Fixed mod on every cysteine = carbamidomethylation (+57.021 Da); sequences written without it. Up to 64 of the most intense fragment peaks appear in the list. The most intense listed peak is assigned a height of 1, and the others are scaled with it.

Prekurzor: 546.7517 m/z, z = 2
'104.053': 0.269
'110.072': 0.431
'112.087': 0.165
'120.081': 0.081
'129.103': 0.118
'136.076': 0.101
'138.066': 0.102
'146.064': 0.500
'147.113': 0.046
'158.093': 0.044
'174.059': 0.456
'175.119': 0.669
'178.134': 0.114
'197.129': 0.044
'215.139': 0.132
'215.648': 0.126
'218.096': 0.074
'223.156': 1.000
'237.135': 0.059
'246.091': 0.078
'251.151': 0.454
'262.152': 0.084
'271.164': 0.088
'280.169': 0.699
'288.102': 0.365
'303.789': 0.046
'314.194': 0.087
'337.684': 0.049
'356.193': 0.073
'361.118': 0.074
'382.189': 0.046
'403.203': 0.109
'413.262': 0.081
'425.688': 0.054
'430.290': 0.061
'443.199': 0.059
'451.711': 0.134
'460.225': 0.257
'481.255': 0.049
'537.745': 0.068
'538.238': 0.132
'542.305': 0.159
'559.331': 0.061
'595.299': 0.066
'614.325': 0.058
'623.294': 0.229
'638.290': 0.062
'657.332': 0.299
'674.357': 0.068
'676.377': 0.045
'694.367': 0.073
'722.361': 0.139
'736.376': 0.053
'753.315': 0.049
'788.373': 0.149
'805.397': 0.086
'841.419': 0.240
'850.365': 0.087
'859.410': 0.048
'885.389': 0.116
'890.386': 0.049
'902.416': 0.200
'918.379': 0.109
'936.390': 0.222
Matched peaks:
* 280.169 = y4^2
* 175.119 = y1
* 146.064 = a1
* 174.059 = b1
* 288.102 = b2
* 657.332 = y5-NH3
* 104.053 = M immonium
* 460.225 = y7^2
* 902.416 = y7-NH3
* 112.087 = R-NH3 immonium
* 542.305 = y4-NH3
* 788.373 = y6-NH3
* 451.711 = y7-NH3^2
* 538.238 = parent-NH3^2
* 403.203 = y6^2
* 918.379 = b7
* 271.164 = y4-H2O^2
* 314.194 = y2-NH3
* 805.397 = y6
* 413.262 = y3-NH3
* 246.091 = int(NM)
* 361.118 = int(NMD)
* 218.096 = int(NM-CO)
* 674.357 = y5
* 537.745 = parent-H2O^2
* 430.290 = y3
* 559.331 = y4
* 890.386 = a7
* 337.684 = y5^2
* 158.093 = y1-NH3
ID: (+42.01)-MNMDEVRR - 0.99
Chemical formula: C42H73N15O15S2
Precursor error: +3.3 ppm
Explained intensity: 55%
Backbone bonds with an ion: 6 of 7
Observed mass: 1091.489 Da
Residues the ladder does not order: V6-R7

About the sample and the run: organism=Actinia fragacea. Sample conditions: extract: SDT buffer protein extract, trypsin digest. Enzyme used for proteolysis: trypsin. The fragmentation method was HCD, and the measurements were made on Q Exactive HF.